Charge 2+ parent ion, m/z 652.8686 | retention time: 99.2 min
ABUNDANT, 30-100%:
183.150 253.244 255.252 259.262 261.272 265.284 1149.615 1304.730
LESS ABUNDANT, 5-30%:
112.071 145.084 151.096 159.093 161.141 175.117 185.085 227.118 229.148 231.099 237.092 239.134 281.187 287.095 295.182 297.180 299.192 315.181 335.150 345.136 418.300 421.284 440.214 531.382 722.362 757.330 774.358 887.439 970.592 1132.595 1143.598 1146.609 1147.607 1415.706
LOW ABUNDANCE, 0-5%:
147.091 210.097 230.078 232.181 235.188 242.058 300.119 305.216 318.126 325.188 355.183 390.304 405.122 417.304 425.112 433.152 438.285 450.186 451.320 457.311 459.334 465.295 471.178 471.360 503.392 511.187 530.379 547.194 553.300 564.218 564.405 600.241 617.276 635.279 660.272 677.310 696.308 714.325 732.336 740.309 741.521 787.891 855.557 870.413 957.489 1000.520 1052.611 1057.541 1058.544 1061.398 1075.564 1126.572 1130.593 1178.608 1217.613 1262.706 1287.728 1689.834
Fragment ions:
y1 +R 175.117
y2 +C(cam) 335.150
y4 +ND 564.218
y5 +L 677.310
y6 +P 774.358
y7 +L 887.439
b1 +(tmtpro)-L 418.300
b2 +L 531.382
b4 +PL 741.521
b5 +N 855.557
b6 +D 970.592
y2-NH3 318.126
y3-NH3 433.152
y4-NH3 547.194
y5-NH3 660.272
y6-NH3 757.330
y7-NH3 870.413
a1 390.304
a2 503.392
precursor 1304.730
cleaved tag 305.216
Best candidate: (tmtpro)-LLPLNDC(cam)R
Match probability: 99%
Next best: -
Molecular formula: C50[13C]7H98N14[15N]2O16S
Precursor error: -1.3 ppm
Explained intensity: 24%
Backbone bonds with an ion: 7 of 7

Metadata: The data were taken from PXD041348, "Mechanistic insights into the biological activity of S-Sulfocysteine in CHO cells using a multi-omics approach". Organism: Cricetulus griseus. Experimental condition: run type: fraction series; strain: CHO-K1 GS; material: cells; extract: tryptic peptides, high pH reversed-phase fraction; fraction: fraction 3. The proteins were cleaved with trypsin. Which instrument? timsTOF Pro.